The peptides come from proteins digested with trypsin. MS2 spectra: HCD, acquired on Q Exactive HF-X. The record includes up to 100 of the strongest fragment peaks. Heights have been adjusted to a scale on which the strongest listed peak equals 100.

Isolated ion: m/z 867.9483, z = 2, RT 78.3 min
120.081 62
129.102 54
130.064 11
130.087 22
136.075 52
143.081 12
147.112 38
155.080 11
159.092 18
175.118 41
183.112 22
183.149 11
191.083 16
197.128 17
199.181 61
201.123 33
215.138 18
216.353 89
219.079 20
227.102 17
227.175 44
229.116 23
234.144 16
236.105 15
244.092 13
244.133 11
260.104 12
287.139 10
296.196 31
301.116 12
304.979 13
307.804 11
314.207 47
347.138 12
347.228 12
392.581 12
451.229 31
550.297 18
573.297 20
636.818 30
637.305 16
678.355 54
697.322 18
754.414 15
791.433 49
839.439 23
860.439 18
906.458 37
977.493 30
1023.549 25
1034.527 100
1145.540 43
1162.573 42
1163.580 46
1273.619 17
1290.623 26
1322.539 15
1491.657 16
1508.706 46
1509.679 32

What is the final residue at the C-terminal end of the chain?
R, arginine.

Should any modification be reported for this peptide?
Nope.

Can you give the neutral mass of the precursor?
Applying (m/z − 1.00728) × 2 yields 1733.882 Da.

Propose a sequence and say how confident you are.
IISMQQGADIGAVFER
Estimated probability: 0.99

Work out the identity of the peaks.
120.081 is imm. F, 175.118 is y1, 183.112 is internal IS-H2O, 191.083 is internal SM-CO, 199.181 is a2, 201.123 is internal IS, 219.079 is internal SM, 227.175 is b2, 229.116 is internal DI, 244.092 is internal GAD, 260.104 is internal MQ, 287.139 is y2-NH3, 296.196 is b3-H2O, 314.207 is b3, 347.138 is internal SMQ, 451.229 is y3, 550.297 is y4, 573.297 is b5, 636.818 is y12-H2O^2, 637.305 is y12-NH3^2, 678.355 is y6, 791.433 is y7, 906.458 is y8, 977.493 is y9, 1034.527 is y10, 1145.540 is y11-NH3, 1162.573 is y11, 1163.580 is y11 isotope, 1273.619 is y12-NH3, 1290.623 is y12, 1508.706 is y14

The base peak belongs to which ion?
m/z 1034.527 represents y10, namely the last 10 residues (GADIGAVFER), charge 1+.

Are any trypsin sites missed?
Missed cleavages: none.